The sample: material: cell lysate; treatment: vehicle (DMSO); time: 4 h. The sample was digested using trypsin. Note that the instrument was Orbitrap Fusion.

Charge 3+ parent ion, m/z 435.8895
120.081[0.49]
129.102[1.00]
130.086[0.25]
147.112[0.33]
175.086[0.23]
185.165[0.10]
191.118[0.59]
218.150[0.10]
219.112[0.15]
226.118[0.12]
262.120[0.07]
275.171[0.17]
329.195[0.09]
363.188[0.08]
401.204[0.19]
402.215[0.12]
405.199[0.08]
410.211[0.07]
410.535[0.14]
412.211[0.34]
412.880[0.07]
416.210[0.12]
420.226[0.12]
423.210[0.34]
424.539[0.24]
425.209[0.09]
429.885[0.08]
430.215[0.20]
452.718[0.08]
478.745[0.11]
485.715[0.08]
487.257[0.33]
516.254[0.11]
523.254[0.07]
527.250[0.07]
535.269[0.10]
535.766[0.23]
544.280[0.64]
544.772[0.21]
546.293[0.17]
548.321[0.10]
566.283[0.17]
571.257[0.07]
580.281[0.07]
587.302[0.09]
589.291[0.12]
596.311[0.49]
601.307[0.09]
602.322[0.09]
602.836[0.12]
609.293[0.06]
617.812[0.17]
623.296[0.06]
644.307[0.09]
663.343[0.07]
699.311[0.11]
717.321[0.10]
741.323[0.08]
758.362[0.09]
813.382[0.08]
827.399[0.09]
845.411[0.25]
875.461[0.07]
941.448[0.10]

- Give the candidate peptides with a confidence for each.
  AFNKSDRPDGAK (very strong, 99%)

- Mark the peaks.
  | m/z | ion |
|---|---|
| 147.112 | y1+ |
| 218.150 | y2+ |
| 275.171 | y3+ |
| 487.257 | y5+ |
| 845.411 | y8+ |
| 423.210 | y8++ |
| 544.280 | y10++ |
| 363.188 | y10+++ |
| 617.812 | y11++ |
| 412.211 | y11+++ |
| 219.112 | b2+ |
| 410.211 | b7++ |
| 516.254 | b9++ |
| 580.281 | b11++ |
| 129.102 | y1-H2O+ |
| 130.086 | y1-NH3+ |
| 827.399 | y8-H2O+ |
| 478.745 | y9-NH3++ |
| 535.269 | y10-H2O++ |
| 535.766 | y10-NH3++ |
| 609.293 | y11-NH3++ |
| 401.204 | b7-H2O++ |
| 191.118 | a2+ |
| 429.885 | precursor-H2O+++ |
| 430.215 | precursor-NH3+++ |
| 262.120 | FN internal |
| 120.081 | imm. F |